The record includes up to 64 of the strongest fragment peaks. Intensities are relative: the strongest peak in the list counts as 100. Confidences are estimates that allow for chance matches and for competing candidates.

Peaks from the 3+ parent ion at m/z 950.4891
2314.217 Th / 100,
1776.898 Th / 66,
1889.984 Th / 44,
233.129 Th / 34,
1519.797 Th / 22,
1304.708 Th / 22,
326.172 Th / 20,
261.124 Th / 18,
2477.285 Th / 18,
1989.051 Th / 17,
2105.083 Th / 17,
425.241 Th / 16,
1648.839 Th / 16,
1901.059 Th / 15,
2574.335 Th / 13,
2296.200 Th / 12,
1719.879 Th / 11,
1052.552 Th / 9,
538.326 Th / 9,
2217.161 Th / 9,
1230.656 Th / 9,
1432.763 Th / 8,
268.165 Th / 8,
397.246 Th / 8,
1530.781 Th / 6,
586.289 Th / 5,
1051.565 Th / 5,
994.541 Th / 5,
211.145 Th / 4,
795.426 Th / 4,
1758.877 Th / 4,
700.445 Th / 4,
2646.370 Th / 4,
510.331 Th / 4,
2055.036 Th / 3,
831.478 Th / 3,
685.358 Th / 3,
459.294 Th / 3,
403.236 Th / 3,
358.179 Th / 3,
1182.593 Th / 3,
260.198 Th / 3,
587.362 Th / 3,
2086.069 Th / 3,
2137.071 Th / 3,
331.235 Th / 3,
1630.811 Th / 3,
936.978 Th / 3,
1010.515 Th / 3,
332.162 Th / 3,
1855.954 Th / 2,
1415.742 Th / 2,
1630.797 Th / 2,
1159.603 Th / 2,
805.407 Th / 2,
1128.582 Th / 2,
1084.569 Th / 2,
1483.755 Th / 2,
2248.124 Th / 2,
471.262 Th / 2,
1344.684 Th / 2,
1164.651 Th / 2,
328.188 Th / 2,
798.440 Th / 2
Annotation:
260.198 → y2 +LK
331.235 → y3 +A
459.294 → y4 +Q
700.445 → y6 +LQ
831.478 → y7 +M
994.541 → y8 +Y
1051.565 → y9 +G
1164.651 → y10 +I
268.165 → b3 +VAP
Ranked matches:
- VAPYPLDVLGAESQGM[Carbamidomethyl]IGYMLQQALK [15%]
- [Carbamidomethyl]-VAPYPLDVLGAESQGMIGYMLQQALK [5%]
- VAPYPLD[Carbamidomethyl]VLGAESQGMIGYMLQQALK [5%]
The site of the modification is ambiguous.
Measured neutral mass: 2848.445 Da

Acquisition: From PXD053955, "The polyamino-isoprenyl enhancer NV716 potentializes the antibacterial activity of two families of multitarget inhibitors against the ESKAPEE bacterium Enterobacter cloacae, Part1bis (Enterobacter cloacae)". The sample was sourced from Enterobacter cloacae. Sample details: strain: ATCC 23355; material: cell lysate; extract: streptavidin enrichment of click-labelled proteins. Peptides were generated by digestion with trypsin. Mass spectrometer used: Q Exactive Plus. These are deconvoluted peaks, so an ion of higher charge, the precursor included, can appear at its 1+ m/z.